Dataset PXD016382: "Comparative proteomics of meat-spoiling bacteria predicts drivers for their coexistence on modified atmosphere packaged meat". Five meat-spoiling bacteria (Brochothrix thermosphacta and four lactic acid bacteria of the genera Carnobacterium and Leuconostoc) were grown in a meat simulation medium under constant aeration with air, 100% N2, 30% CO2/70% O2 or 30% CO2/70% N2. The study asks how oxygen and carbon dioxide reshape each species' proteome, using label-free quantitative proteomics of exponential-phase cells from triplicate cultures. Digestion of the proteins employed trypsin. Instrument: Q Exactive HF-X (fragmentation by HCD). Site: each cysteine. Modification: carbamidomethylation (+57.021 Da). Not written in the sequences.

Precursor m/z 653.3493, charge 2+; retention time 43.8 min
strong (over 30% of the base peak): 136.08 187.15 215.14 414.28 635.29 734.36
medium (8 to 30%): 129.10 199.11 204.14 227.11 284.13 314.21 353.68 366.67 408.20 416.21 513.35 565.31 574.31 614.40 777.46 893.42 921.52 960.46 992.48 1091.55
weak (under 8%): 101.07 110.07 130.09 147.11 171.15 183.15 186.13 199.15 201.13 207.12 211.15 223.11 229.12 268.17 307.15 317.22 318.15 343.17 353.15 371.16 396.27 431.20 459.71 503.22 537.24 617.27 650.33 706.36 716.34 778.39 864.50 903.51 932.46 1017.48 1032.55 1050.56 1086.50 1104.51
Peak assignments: 101.07 = immonium Q | 129.10 = y1-H2O | 130.09 = y1-NH3 | 147.11 = y1 | 187.15 = a2 | 215.14 = b2 | 307.15 = y2 | 314.21 = b3 | 343.17 = internal-VDQ | 408.20 = y3 | 537.24 = y4 | 650.33 = y5 | 778.39 = y6 | 893.42 = y7 | 992.48 = y8 | 1091.55 = y9
ID: TLVVDQLETCK (99%)
PTMs: only the fixed ones | Calculated monoisotopic mass: 1304.6646 Da | From protein: LysR family transcriptional regulator (ccpC, A0A1D2JZU7) | Observed mass: 1304.684 Da | Order taken from the database: T1-L2